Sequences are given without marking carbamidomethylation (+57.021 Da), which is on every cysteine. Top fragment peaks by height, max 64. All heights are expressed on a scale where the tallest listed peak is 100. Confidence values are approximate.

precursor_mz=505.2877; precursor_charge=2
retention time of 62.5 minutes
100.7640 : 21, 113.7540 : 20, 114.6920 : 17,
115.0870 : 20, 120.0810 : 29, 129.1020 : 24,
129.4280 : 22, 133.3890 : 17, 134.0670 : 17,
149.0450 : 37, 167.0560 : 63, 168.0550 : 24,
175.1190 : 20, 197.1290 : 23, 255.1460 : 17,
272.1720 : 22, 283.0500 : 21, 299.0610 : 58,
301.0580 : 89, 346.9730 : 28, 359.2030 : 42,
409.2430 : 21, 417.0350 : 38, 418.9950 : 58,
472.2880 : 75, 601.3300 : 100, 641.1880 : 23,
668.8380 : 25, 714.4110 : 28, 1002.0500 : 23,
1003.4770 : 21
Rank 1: [Gln->pyro-Glu]-QLALELSPR (99%)
Modifications: cyclisation to pyroglutamate on the N-terminus
Elemental formula: C45H76N12O14
Mass error: +0.4 ppm
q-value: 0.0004
Peak identities:
y1 175.1190
y2 272.1720
y3 359.2030
y4 472.2880
y5 601.3300
y6 714.4110
b4 409.2430
y2-17 255.1460
a2 197.1290

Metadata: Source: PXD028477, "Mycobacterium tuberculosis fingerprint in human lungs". The study covers Homo sapiens and Mycobacterium tuberculosis H37Rv. Sample conditions: material: exhaled breath condensate; extract: total protein, trypsin digest. Proteins were cut into peptides with trypsin. Instrument for these spectra: Q Exactive HF-X.